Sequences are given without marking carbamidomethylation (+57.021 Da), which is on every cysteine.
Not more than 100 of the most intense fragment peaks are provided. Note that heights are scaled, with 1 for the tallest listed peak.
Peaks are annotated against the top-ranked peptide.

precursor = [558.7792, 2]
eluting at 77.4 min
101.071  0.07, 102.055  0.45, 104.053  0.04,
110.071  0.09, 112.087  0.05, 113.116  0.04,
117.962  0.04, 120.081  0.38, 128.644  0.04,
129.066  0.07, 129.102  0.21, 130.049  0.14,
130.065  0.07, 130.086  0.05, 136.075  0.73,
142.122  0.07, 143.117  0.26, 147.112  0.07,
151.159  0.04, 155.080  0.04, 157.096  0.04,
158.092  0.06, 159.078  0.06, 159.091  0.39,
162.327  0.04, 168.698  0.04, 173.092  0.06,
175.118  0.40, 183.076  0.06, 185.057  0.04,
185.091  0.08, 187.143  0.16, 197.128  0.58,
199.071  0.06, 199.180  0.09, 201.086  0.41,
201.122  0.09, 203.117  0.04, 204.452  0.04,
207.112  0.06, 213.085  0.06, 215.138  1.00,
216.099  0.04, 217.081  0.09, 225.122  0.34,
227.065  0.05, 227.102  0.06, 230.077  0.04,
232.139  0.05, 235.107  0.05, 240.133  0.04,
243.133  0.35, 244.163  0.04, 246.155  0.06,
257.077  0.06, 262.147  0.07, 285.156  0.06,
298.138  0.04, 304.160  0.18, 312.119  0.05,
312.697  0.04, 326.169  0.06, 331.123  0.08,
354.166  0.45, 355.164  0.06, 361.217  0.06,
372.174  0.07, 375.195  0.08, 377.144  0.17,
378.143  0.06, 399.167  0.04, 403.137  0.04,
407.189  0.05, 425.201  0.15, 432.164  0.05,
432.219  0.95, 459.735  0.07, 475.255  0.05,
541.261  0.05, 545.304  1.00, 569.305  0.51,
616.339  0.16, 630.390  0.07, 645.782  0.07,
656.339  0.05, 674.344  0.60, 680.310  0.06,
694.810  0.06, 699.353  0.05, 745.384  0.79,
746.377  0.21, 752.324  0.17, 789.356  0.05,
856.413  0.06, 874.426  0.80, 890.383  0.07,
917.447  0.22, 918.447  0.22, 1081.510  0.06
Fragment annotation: 175.118 y1 +R | 304.160 y2 +E | 375.195 y3 +A | 432.219 y4 +G | 545.304 y5 +L | 674.344 y6 +E | 745.384 y7 +A | 874.426 y8 +E | 243.133 b2 +Q(deam)L | 372.174 b3 +E | 158.092 y1-NH3 | 656.339 y6-H2O | 856.413 y8-H2O | 225.122 b2-H2O | 354.166 b3-H2O | 425.201 b4-H2O | 102.055 a1 | 215.138 a2 | 101.071 GA-CO internal | 129.066 GA internal | 173.092 EA-CO internal | 183.076 EA-H2O internal | 201.086 EA internal | 112.087 imm(R-NH3)
Candidates:
#1 Q(deam)LEAELGAER 99%
Monoisotopic mass: 1115.5459 Da; Explained intensity: 52%; Neutral mass: 1115.544 Da; Order taken from the database: Q1-L2

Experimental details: The origin of the sample is Homo sapiens. Sample conditions: material: colorectal tissue, microdissected cells (FFPE); clinical group: cancer. Protein cleavage by trypsin. Fragmentation used: HCD.